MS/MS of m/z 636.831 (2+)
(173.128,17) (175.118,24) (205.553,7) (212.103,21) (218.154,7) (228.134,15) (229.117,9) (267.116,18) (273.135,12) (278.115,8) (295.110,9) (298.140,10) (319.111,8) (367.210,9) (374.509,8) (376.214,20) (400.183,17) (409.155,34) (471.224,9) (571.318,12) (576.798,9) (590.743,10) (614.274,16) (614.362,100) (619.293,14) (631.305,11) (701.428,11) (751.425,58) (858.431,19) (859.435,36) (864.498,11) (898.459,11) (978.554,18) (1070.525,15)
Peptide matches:
* MYNIHPQTLR 99%
Modified residues: none; Molecular formula: C56H89N17O15S; Matched intensity: 55%; Bond coverage: 6 of 9; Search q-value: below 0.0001; Stretches of unproven order: P6-L9
What each peak is: 614.362 y5+; 751.425 y6+; 409.155 b3+; 175.118 y1+; 376.214 y6++; 267.116 a2+; 978.554 y8+; 228.134 internal-NI; 571.318 y9++; 864.498 y7+; 367.210 y6-H2O++; 295.110 b2+; 278.115 internal-YN

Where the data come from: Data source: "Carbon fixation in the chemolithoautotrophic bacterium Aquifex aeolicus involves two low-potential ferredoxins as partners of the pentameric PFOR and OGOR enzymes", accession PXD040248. Biological source: Aquifex aeolicus. Sample conditions: strain: VF5; material: cells; medium: SME mineral medium with thiosulfate under H2/CO2; time: late exponential phase; extract: total protein extract (5% SDS), S-Trap digestion. Proteins were proteolysed with trypsin. Instrument used: Q Exactive. Fragmentation used: HCD.